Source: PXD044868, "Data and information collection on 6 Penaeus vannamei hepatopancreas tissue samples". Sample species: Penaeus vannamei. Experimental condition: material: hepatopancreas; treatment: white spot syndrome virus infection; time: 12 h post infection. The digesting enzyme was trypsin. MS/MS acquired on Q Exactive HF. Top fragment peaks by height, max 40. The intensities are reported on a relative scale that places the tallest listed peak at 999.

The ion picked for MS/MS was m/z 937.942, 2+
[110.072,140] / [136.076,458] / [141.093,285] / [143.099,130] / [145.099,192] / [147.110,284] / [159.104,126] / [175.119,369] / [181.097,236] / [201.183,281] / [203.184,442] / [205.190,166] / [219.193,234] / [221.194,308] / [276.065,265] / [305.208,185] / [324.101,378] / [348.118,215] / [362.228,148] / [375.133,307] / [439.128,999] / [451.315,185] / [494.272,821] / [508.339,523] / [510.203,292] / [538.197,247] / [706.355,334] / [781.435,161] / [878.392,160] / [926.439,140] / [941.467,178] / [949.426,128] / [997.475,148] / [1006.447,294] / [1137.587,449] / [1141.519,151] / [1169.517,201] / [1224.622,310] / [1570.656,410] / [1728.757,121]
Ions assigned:
m/z 451.315: y1+ +K(itraq8)
m/z 508.339: y2+ +G
m/z 781.435: y5+ +GTD
m/z 941.467: y6+ +C(cam)
m/z 1137.587: y8+ +PV
m/z 1224.622: y9+ +S
m/z 324.101: b2+ +YC(cam)
m/z 439.128: b3+ +D
m/z 538.197: b4+ +V
m/z 510.203: a4+
m/z 375.133: int(C(cam)DV)
m/z 136.076: Imm-Y
Putative IDs:
- YC(cam)DVISPVC(cam)GTDGK(itraq8)	99%
Modified residues: carbamidomethylation on C2, carbamidomethylation on C9 and an iTRAQ 8-plex tag on K14; Molecular formula: C72[13C]7H127N20[15N]O27S2; Calculated monoisotopic mass: 1873.8857 Da; Share of listed intensity explained: 39%; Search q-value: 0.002; Residues the ladder does not order: Y1-C2, P7-V8, G10-D12